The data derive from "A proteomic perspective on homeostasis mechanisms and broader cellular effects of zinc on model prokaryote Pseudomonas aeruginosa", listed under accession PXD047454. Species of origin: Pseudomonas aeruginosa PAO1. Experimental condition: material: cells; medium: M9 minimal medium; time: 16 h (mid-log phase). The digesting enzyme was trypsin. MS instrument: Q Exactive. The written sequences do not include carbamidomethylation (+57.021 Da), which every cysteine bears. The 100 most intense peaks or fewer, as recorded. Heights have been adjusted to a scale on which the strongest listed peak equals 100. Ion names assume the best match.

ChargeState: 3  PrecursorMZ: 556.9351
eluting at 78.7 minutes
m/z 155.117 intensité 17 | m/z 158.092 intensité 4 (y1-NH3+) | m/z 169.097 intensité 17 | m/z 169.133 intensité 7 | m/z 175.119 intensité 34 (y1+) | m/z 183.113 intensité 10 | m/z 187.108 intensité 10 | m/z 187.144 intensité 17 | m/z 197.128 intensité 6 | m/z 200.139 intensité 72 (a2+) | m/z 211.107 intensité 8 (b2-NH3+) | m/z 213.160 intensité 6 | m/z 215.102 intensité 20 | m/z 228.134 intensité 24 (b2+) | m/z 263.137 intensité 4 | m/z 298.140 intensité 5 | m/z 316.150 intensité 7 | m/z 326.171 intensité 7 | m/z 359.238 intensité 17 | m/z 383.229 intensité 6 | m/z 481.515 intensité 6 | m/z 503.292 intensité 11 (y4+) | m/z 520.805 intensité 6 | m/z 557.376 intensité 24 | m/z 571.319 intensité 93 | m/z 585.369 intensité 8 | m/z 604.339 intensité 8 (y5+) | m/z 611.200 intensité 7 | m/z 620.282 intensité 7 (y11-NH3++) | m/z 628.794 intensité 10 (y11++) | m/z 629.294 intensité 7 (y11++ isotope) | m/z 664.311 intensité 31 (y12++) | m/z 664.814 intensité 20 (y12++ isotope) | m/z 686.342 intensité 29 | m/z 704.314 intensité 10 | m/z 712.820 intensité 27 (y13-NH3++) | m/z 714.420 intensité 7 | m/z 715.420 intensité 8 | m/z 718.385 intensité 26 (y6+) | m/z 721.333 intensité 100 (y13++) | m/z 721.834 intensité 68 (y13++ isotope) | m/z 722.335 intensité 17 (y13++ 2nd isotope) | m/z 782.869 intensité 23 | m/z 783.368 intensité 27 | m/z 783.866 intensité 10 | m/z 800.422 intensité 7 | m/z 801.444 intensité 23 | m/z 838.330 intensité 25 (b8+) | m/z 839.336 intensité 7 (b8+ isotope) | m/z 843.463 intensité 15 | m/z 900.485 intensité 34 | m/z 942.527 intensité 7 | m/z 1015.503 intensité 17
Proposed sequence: NLNASSNDLNTSLQR with a sodium ion in place of a proton (+21.982 Da) (unlocalised)
Probability correct: 0.90
Source protein: B-type flagellin (fliC, P72151) | Residues: 17-31 | Precursor neutral mass: 1667.783 Da